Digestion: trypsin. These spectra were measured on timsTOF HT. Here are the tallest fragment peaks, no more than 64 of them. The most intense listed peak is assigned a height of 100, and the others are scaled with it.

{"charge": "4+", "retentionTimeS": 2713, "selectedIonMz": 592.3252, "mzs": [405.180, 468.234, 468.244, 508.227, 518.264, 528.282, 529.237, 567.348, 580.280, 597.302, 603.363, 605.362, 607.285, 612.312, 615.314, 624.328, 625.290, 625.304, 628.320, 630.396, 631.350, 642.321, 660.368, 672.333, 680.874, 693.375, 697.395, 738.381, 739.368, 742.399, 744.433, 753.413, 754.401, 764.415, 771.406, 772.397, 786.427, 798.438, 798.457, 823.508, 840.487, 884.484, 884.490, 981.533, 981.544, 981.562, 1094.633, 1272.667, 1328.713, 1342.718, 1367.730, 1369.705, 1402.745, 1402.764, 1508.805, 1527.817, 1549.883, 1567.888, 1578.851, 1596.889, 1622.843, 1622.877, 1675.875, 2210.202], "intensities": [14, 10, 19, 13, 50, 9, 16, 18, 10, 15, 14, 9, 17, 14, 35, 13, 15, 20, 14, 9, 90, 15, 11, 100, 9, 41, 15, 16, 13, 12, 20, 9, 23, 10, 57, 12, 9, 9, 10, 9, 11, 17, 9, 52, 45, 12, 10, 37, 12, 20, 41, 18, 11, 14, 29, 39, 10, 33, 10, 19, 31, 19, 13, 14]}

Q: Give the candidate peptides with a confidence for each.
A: M[Oxidation]KELILNDGNKIPLVGFGTYK (confidence 0.99)

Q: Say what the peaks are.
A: 672.333 (y6), 631.350 (b5), 771.406 (y7), 518.264 (b4), 981.544 (y9), 693.375 (b12^2), 1367.730 (b12-H2O), 1272.667 (b11), 615.314 (y5), 1622.843 (y15), 1508.805 (y14), 744.433 (b6), 468.244 (y4), 567.348 (b5-CH4SO), 597.302 (y5-H2O), 697.395 (y13^2), 628.320 (b11-NH3^2), 405.180 (b3), 981.562 (y18^2), 660.368 (y12-NH3^2), 1578.851 (b14-NH3), 1094.633 (y10), 798.438 (b14^2), 884.490 (y8)

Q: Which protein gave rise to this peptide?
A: Aldo/keto reductase (D1632_09640, A0A3M7LCY4), residues 1 to 21; the same sequence is also encoded elsewhere (other genes: 1).

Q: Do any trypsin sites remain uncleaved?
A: n = 2; after K2 and K11.

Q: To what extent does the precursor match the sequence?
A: The calculated m/z is 592.3252, so the error is +0.1 ppm.

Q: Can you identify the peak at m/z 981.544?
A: The annotation at m/z 981.544 is y9, which stands for the last 9 residues (PLVGFGTYK), charge 1+.